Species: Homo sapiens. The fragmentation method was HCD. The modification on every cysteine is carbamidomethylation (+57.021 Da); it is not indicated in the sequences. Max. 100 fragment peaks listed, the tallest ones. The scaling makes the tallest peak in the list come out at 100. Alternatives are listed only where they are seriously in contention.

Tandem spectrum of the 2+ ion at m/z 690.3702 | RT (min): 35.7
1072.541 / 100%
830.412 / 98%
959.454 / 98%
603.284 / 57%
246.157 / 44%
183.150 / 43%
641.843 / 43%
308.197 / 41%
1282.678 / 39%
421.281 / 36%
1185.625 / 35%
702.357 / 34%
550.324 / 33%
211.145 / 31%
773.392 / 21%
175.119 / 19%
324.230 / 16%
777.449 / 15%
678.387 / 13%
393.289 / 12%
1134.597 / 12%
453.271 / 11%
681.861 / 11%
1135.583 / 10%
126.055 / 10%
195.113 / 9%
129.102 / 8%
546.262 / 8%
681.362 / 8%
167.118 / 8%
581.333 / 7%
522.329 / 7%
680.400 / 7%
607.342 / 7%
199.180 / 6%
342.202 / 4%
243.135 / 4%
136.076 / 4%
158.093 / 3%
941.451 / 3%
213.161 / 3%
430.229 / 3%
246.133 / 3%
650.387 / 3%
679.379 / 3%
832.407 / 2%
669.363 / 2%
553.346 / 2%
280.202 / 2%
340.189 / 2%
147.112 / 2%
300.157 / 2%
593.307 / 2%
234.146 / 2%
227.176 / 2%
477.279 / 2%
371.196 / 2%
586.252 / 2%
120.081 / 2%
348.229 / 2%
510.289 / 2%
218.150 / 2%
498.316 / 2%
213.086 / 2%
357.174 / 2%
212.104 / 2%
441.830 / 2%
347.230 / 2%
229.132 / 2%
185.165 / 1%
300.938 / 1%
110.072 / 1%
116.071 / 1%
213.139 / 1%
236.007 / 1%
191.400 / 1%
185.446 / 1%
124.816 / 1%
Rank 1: PPILEGAVGGNEAR (very strong, 99%)
PTMs: none
Calculated monoisotopic mass: 1378.7205 Da
Matched intensity: 89%
Protein: GTPase-activating protein and VPS9 domain-containing protein 1 (GAPVD1, Q14C86)
Protein positions: 857-870
Organism: Homo sapiens
Neutral mass: 1378.726 Da
Peaks accounted for:
  175.119 y1
  246.157 y2
  546.262 y5
  603.284 y6
  702.357 y7
  773.392 y8
  830.412 y9
  959.454 y10
  1072.541 y11
  1185.625 y12
  1282.678 y13
  641.843 y13(2+)
  195.113 b2
  308.197 b3
  421.281 b4
  550.324 b5
  607.342 b6
  678.387 b7
  777.449 b8
  158.093 y1-17
  229.132 y2-17
  941.451 y10-18
  167.118 a2
  280.202 a3
  393.289 a4
  522.329 a5
  650.387 a7
  681.362 precursor-18(2+)
  681.861 precursor-17(2+)
  183.150 internal-PI-28
  199.180 internal-IL-28
  211.145 internal-PI
  227.176 internal-IL
  243.135 internal-LE
  300.157 internal-LEG
  324.230 internal-PIL
  371.196 internal-LEGA
  453.271 internal-PILE
  581.333 internal-PILEGA